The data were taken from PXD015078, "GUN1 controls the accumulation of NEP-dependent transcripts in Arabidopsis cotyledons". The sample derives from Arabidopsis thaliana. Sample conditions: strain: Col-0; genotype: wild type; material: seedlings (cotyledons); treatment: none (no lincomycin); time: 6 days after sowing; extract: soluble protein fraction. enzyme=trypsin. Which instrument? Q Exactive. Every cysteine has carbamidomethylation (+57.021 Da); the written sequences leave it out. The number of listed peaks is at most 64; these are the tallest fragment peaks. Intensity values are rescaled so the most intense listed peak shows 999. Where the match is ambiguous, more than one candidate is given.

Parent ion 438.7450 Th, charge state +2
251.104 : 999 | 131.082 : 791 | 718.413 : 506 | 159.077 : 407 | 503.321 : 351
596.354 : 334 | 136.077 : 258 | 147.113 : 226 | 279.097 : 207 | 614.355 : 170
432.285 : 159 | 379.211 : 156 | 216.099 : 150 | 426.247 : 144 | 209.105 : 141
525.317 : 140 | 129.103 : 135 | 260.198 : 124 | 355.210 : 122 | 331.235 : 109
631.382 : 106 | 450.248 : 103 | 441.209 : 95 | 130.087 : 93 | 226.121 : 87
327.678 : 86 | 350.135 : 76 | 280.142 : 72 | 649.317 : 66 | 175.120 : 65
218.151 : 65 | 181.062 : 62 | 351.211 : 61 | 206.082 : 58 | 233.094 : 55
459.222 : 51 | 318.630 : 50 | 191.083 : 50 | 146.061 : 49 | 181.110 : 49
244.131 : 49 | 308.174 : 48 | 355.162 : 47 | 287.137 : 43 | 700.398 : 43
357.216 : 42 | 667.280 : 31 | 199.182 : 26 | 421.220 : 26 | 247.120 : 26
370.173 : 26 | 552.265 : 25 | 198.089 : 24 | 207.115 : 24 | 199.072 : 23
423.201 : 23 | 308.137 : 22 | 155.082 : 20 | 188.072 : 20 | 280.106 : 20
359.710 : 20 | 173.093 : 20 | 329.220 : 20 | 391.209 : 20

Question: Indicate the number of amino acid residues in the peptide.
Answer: Its length is 9 residues.

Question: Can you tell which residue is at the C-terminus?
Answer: The residue is lysine (K).

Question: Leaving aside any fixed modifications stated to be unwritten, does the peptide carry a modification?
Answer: No.

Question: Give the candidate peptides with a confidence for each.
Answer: SASQATALK, probability 99%

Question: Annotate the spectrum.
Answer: 129.103 (y1-18); 130.087 (y1-17); 131.082 (a2); 147.113 (y1); 155.082 (int AT-18); 159.077 (b2); 173.093 (int AT); 198.089 (int SQ-18); 216.099 (int SQ); 226.121 (int ATA-18); 244.131 (int ATA); 260.198 (y2); 287.137 (int ASQ); 331.235 (y3); 357.216 (int ATAL); 359.710 (y7^2); 432.285 (y4); 503.321 (y5); 614.355 (y6-17); 631.382 (y6); 700.398 (y7-18); 718.413 (y7)

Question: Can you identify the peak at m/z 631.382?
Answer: The peak at m/z 631.382 is assigned to y6, which represents the last 6 residues (QATALK), charge 1+.

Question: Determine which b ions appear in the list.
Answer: b2.